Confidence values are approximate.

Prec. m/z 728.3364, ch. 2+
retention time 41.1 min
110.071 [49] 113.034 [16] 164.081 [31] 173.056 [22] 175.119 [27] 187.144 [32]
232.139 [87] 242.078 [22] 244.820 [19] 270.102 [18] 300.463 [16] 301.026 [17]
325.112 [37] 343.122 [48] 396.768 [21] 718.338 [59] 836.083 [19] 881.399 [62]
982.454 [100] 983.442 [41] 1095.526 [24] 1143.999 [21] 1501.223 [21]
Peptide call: DGSTLTYTVNGDGR
How sure: 0.99
Formula: C59H94N18O25
Mass error: -3.8 ppm
Intensity explained: 56%
Bonds covered: 7 of 13
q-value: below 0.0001
Protein match: Lipoprotein (NITMOv2_1951, A0A0K2GBP1)
Protein positions: 146-159
Taxon: Nitrospira moscoviensis
Stretches of unproven order: D1-G2, S3-T4, T8-D12
Fragment annotation: 173.056 is b2, 175.119 is y1, 232.139 is y2, 242.078 is b3-18, 343.122 is b4-18, 718.338 is y7, 881.399 is y8, 982.454 is y9, 1095.526 is y10

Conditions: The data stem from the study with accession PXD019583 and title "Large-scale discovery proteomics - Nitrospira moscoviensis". The sample analysed here came from Nitrospira moscoviensis. Sample details: run type: fraction series; strain: M-1; genome: NZ_CP011801.1; material: cells; medium: NOB mineral salts medium with nitrite; setting: membrane bioreactor, steady state; extract: soluble protein fraction, high pH reversed-phase fractionated; fraction: high pH fraction 8. Proteins were proteolysed with trypsin. Acquisition instrument: Q Exactive.